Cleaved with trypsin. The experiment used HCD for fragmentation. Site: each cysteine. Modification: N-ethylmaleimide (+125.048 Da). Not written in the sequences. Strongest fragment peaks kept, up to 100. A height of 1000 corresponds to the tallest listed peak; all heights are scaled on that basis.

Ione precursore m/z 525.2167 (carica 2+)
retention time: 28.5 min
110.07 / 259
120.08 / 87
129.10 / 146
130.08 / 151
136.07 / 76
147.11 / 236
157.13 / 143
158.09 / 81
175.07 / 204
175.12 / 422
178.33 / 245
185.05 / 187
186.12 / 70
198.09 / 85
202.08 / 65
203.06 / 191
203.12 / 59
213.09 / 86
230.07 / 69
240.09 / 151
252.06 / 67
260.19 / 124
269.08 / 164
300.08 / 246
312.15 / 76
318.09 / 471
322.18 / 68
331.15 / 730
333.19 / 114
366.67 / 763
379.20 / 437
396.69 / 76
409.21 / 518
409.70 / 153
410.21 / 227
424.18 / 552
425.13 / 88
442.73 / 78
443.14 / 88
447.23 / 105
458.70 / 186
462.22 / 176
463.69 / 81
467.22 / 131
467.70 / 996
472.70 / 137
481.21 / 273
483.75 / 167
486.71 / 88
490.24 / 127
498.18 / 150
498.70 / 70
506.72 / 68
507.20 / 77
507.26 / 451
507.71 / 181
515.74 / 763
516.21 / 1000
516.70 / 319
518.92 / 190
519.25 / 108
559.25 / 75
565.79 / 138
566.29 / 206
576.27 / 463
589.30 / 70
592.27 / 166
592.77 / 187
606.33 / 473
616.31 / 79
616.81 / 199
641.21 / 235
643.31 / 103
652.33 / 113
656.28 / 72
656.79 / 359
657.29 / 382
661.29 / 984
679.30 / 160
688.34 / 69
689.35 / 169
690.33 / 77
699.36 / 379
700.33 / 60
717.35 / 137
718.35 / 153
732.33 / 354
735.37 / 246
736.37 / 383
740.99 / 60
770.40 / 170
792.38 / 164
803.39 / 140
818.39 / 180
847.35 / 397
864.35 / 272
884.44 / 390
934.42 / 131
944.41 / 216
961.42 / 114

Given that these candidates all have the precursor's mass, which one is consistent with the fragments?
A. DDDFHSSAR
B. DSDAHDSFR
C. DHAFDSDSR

DSDAHDSFR (B). The b and y ions that match come to 3 for A, 13 for B and 2 for C.

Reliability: confident
Annotation:
- y1 +R, 175.12
- y2 +F, 322.18
- y3 +S, 409.21
- y5 +HD, 661.29
- y5++, 331.15
- y6 +A, 732.33
- y6++, 366.67
- y7 +D, 847.35
- y7++, 424.18
- y8++ +S, 467.70
- b2 +DS, 203.06
- b3 +D, 318.09
- b6 +AHD, 641.21
- y1-NH3, 158.09
- y8-H2O++, 458.70
- b2-H2O, 185.05
- b3-H2O, 300.08
- a2, 175.07
- parent-H2O++, 516.21
- parent-NH3++, 516.70
- Imm-H, 110.07
- Imm-F, 120.08